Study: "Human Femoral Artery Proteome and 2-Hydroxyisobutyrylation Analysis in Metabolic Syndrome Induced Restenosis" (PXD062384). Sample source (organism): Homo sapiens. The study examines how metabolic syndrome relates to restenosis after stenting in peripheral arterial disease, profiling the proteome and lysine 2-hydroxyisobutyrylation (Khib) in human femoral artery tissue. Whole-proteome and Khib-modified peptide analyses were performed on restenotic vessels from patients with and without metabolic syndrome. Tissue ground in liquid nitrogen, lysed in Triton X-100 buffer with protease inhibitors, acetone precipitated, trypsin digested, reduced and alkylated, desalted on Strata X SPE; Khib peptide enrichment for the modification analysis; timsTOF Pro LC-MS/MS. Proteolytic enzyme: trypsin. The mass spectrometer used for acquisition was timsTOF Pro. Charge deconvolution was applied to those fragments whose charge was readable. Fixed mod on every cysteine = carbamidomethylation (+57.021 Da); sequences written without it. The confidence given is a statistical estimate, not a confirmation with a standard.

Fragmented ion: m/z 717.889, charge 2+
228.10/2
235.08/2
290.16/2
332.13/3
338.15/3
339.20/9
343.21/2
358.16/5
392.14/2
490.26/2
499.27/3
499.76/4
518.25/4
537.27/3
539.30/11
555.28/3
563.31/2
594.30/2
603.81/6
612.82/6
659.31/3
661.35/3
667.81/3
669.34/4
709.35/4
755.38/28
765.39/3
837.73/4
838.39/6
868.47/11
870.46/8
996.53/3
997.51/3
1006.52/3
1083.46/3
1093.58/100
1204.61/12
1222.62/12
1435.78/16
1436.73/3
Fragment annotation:
490.26 → y(8)-NH3++
539.30 → y(4)
555.28 → int. PQISE
661.35 → y(11)++
755.38 → y(6)
868.47 → y(7)
996.53 → y(8)
1093.58 → y(9)
1204.61 → y(10)-H2O
1222.62 → y(10)
Plausible peptides:
* LVEPQISELNHR (confidence 99%)
Mods: none; Cleavages seen: 7 of 11; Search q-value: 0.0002